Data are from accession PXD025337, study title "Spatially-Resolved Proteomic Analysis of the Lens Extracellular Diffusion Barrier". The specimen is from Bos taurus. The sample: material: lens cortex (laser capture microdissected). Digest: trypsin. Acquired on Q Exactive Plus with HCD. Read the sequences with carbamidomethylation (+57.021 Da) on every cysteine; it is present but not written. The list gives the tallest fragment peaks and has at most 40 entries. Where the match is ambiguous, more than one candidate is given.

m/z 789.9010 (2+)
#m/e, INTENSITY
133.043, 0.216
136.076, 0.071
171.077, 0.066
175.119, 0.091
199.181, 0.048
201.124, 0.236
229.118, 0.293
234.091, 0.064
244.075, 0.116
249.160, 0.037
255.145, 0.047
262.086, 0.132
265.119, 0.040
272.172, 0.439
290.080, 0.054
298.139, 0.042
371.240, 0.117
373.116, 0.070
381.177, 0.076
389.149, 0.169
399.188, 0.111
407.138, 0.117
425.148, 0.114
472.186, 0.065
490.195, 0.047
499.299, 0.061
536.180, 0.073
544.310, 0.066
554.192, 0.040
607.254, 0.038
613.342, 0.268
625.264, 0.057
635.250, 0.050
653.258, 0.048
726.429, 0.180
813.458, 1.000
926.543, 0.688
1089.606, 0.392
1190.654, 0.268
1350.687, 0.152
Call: VECTYISINQVPR
Match probability: 99%
Formula: C68H111N19O22S
Mass error: +0.2 ppm
Cleavages seen: 11 of 12
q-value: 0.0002
Protein: Secernin-1 (SCRN1, P83939)
Location: 52-64
Taxon: Bos taurus
Precursor neutral mass: 1577.787 Da
Fragment matches: 133.043 imm C(cam) | 136.076 imm Y | 175.119 y1 | 201.124 a2 | 229.118 b2 | 234.091 int(CT-CO) | 244.075 int(CT-H2O) | 255.145 y2-NH3 | 262.086 int(CT) | 265.119 int(TY) | 272.172 y2 | 290.080 int(EC) | 371.240 y3 | 389.149 b3 | 407.138 int(CTY-H2O) | 425.148 int(CTY) | 472.186 b4-H2O | 490.195 b4 | 499.299 y4 | 554.192 int(ECTY) | 613.342 y5 | 625.264 a5 | 635.250 b5-H2O | 653.258 b5 | 726.429 y6 | 813.458 y7 | 926.543 y8 | 1089.606 y9 | 1190.654 y10 | 1350.687 y11